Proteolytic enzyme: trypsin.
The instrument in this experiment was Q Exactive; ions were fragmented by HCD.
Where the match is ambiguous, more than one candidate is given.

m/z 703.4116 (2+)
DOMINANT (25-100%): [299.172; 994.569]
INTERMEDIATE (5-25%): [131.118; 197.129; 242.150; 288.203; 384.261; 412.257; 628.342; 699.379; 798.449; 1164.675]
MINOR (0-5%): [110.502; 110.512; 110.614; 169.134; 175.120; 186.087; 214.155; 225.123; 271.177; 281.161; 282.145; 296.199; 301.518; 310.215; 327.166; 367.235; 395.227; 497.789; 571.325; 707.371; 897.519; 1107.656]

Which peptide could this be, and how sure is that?
LQGLPVVAGPADIR (almost certain, 99%)

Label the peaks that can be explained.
[(994.569, "y10"), (299.172, "b3"), (288.203, "y2"), (242.150, "b2"), (384.261, "a4"), (1164.675, "y12"), (699.379, "y7"), (798.449, "y8"), (628.342, "y6"), (412.257, "b4"), (197.129, "internal PV"), (225.123, "b2-NH3"), (169.134, "internal PV-CO"), (897.519, "y9"), (367.235, "internal GLPV"), (497.789, "y10 2+"), (282.145, "b3-NH3"), (296.199, "internal PVV"), (186.087, "internal QG"), (571.325, "y5"), (271.177, "a3"), (175.120, "y1"), (281.161, "b3-H2O"), (310.215, "internal LPV"), (214.155, "a2"), (1107.656, "y11"), (395.227, "b4-NH3")]

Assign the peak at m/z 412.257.
The peak at m/z 412.257 is b4: the first 4 residues (LQGL), charge 1+.

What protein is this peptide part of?
RNA binding motif protein 12B (RBM12B, Q5ZHZ9, Gallus gallus), residues 7 to 20.